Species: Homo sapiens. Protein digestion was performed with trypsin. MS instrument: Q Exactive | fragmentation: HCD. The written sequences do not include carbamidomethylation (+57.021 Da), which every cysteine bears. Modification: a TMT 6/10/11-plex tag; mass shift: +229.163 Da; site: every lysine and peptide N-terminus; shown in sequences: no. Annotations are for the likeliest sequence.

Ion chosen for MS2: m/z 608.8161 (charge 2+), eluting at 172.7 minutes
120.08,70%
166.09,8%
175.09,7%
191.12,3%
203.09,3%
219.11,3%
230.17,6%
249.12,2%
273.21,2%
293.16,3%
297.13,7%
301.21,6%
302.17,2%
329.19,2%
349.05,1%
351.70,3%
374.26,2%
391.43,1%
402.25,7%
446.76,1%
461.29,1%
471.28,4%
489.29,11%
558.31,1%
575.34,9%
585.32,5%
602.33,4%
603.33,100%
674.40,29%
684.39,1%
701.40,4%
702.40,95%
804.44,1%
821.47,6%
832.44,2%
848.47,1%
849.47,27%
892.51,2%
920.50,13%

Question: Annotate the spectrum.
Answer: 166.09 (y1), 297.13 (y2), 301.21 (b1), 402.25 (b2), 489.29 (b3), 603.33 (b4), 702.40 (b5), 849.47 (b6), 920.50 (b7), 471.28 (b3-H2O), 585.32 (b4-H2O), 684.39 (b5-H2O), 832.44 (b6-NH3), 273.21 (a1), 374.26 (a2), 461.29 (a3), 575.34 (a4), 674.40 (a5), 821.47 (a6), 892.51 (a7), 175.09 (AM-CO internal), 191.12 (FA-CO internal), 203.09 (AM internal), 219.11 (FA internal), 120.08 (imm F), 230.17 (tag ion)

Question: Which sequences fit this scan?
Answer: ATSNVFAMF [high]

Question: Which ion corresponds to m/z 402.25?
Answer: m/z 402.25 = b2; the first 2 residues (AT), charge 1+.